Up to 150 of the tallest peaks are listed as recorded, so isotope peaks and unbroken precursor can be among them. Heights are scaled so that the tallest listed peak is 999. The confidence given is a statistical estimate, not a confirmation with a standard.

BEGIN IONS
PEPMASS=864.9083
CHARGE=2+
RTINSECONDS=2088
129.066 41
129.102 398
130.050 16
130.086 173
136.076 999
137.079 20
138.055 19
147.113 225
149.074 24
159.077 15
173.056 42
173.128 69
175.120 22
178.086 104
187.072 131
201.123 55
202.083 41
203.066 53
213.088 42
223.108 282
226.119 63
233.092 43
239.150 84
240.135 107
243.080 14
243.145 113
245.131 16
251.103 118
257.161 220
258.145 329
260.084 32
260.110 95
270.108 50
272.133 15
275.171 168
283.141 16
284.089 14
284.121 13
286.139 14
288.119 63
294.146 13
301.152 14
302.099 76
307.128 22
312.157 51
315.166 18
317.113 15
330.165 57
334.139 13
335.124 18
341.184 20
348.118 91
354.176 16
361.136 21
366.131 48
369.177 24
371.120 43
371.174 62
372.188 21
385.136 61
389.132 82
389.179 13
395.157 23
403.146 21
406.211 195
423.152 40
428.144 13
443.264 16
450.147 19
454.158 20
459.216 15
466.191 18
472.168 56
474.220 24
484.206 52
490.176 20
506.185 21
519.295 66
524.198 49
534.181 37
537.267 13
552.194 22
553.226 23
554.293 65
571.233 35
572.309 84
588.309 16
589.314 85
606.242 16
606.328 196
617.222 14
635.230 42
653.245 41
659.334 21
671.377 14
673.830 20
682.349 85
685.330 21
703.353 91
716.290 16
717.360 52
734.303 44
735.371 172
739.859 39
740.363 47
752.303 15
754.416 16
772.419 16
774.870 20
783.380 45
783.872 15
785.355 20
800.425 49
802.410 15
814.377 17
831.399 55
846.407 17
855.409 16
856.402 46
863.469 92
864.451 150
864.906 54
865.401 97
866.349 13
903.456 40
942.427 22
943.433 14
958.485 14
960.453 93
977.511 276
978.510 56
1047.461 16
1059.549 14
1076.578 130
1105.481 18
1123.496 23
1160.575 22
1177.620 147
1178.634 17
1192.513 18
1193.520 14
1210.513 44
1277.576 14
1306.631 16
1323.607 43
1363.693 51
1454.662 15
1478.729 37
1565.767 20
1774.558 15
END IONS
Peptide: YSDGETVNKESLMQK (near certain, 99%)
Molecular formula: C72H117N19O28S; Monoisotopic mass: 1727.8036 Da; Matched intensity: 72%; Protein: Large ribosomal subunit protein uL15 (rplO, Q73PL3); Order not fixed by the main ion series: N8-K9
Identified fragments: y1-H2O+ (129.102); y1-NH3+ (130.086); immonium Y (136.076); immonium Y isotope (137.079); y1+ (147.113); internal GE-CO (159.077); internal DG (173.056); internal TV-CO (173.128); internal GE (187.072); internal TV (201.123); internal SD (203.066); a2+ (223.108); b2-H2O+ (233.092); internal NK (243.145); internal LM (245.131); b2+ (251.103); y2-H2O+ (257.161); y2-NH3+ (258.145); internal GET-H2O (270.108); y2+ (275.171); internal DGE-H2O (284.089); internal GET (288.119); internal DGE (302.099); internal ETV-H2O (312.157); internal TVN (315.166); internal ETV (330.165); b3-H2O+ (348.118); internal NKE-H2O (354.176); b3+ (366.131); internal NKE (372.188); internal SDGE (389.132); a4+ (395.157); internal DGET (403.146); y3+ (406.211); b4+ (423.152); internal TVNK (443.264); y4+ (519.295); a5+ (524.198); b5-H2O+ (534.181); b5+ (552.194); y5-H2O+ (588.309); y10++ (589.314); y5+ (606.328); b6-H2O+ (635.230); b6+ (653.245); y12-NH3++ (673.830); y12++ (682.349); y6-H2O+ (717.360); b7-H2O+ (734.303); y6+ (735.371); y13++ (739.859); y13++ isotope (740.363); b7+ (752.303); y14-NH3++ (774.870); y14++ (783.380); p-NH3++ (856.402); p++ (864.906); p++ isotope (865.401); y8+ (977.511); y8+ isotope (978.510); y9-NH3+ (1059.549); y9+ (1076.578); b10-H2O+ (1105.481); b10+ (1123.496); y10+ (1177.620); b11-H2O+ (1192.513); b11-H2O+ isotope (1193.520); b11+ (1210.513); b12+ (1323.607); y12+ (1363.693); b13+ (1454.662); y13+ (1478.729); y14+ (1565.767)

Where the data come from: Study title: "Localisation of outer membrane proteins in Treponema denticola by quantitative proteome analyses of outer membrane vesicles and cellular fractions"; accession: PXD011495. This sample is of Treponema denticola ATCC 35405 origin. Recorded for this sample: strain: ATCC 35405. enzyme=trypsin. The mass spectrometer used for acquisition was Q Exactive.